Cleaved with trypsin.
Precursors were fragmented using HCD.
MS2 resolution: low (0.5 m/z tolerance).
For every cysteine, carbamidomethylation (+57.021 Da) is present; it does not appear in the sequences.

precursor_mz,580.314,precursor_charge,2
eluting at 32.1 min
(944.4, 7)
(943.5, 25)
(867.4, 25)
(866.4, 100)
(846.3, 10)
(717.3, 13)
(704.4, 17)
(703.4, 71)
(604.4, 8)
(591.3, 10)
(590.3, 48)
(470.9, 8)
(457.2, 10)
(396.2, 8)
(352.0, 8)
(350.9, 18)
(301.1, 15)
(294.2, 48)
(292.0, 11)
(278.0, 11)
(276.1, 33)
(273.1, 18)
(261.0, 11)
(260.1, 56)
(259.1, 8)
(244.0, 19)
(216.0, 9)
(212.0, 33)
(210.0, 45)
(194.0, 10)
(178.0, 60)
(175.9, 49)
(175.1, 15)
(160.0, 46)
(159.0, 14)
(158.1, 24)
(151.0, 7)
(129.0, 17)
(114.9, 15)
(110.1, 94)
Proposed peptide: GVHYISVSAAR - good
Elemental formula: C51H82N16O15
Matched intensity: 48%
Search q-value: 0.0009
Labelled peaks:
175.1,y1
590.3,y6
703.4,y7
866.4,y8
294.2,b3
457.2,b4
158.1,y1-NH3
276.1,b3-H2O
129.0,a2
110.1,imm(H)
591.3,y6 iso1
704.4,y7 iso1
867.4,y8 iso1